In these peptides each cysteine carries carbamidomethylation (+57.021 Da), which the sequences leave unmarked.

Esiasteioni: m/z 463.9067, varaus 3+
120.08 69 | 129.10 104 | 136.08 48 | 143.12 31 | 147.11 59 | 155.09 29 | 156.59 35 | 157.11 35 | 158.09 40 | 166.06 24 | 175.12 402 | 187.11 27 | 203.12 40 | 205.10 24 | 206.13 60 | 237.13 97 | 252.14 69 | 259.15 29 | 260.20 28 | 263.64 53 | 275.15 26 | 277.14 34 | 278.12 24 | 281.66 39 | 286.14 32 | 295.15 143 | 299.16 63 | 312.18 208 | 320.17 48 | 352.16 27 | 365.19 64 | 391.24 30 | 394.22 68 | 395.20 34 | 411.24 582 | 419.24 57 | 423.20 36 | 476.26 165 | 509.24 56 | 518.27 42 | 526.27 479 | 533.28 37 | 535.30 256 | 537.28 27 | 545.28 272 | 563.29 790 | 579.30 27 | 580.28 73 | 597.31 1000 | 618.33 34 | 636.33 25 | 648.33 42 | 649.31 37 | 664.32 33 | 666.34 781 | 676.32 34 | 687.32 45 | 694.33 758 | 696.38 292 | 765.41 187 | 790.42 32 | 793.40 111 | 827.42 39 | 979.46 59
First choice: RYVGSMVADVHR (0.99)
Mass error: -0.0 ppm
Intensity explained: 87%
Observed mass: 1388.698 Da
Order not shown by the fragments: R1-Y2
Peaks accounted for: 136.08 [Y immonium]; 156.59 [y2^2]; 157.11 [y1-18]; 158.09 [y1-17]; 175.12 [y1]; 206.13 [y3^2]; 237.13 [internal VH]; 263.64 [y4^2]; 286.14 [internal VAD]; 295.15 [y2-17]; 299.16 [y5^2]; 312.18 [y2]; 320.17 [b2]; 352.16 [internal DVH]; 391.24 [a3]; 394.22 [y3-17]; 411.24 [y3]; 419.24 [b3]; 423.20 [internal ADVH]; 476.26 [b4]; 509.24 [y4-17]; 526.27 [y4]; 535.30 [a5]; 545.28 [b5-18]; 563.29 [b5]; 579.30 [y5-18]; 580.28 [y5-17]; 597.31 [y5]; 666.34 [a6]; 676.32 [b6-18]; 694.33 [b6]; 696.38 [y6]; 765.41 [a7]; 793.40 [b7]; 827.42 [y7]; 979.46 [b9]

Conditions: Species sampled: Homo sapiens. Sample details: clinical group: histologically normal; time: fetal; material: liver; extract: basic reversed-phase peptide fractionation; method: basic reversed-phase fractionation, LTQ Orbitrap Elite; fraction: 22. The technique used to fragment the peptides was HCD.